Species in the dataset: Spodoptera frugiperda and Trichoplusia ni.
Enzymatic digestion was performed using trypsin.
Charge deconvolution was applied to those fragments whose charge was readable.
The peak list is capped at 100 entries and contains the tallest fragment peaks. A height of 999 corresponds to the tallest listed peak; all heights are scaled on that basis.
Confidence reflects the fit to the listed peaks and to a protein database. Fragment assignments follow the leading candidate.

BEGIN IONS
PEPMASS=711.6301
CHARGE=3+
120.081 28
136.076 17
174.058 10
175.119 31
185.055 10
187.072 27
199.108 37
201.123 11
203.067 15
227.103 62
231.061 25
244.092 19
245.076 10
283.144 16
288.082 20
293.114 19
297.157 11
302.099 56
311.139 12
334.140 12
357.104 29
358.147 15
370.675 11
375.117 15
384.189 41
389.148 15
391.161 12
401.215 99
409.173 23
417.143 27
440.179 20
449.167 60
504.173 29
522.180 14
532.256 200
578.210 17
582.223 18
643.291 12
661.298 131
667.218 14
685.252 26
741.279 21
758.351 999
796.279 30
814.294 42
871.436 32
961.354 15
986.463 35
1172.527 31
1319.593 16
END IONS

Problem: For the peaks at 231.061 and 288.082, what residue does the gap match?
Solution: The gap is 57.021, which matches glycine (G), residue mass 57.021.

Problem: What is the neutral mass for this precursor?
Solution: The calculation (m/z − 1.00728) × 3 returns 2131.868 Da.

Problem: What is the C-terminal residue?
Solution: R = arginine.

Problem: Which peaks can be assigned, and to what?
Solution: 175.119: y1 +R, 401.215: y3 +PE, 532.256: y4 +M, 661.298: y5 +E, 758.351: y6 +P, 871.436: y7 +I, 986.463: y8 +D, 1172.527: y10 +GE, 1319.593: y11 +F, 231.061: b2 +DD, 288.082: b3 +G, 375.117: b4 +S, 522.180: b5 +F, 685.252: b6 +Y, 814.294: b7 +E, 961.354: b8 +F, 384.189: y3-NH3, 643.291: y5-H2O, 370.675: y6-H2O++, 357.104: b4-H2O, 504.173: b5-H2O, 796.279: b7-H2O, 203.067: a2, 187.072: GE internal, 199.108: PE-CO internal, 227.103: PE internal, 245.076: ED internal, 283.144: FY-CO internal, 293.114: YE internal, 302.099: GED internal, 311.139: FY internal, 334.140: EFG internal, 440.179: FYE internal, 449.167: FGED internal, 120.081: imm(F), 136.076: imm(Y)

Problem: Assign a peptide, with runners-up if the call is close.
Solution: DDGSFYEFGEDIPEMPER
Reliability: very high

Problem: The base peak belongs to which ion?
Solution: That peak, m/z 758.351, is y6: the last 6 residues (PEMPER), charge 1+.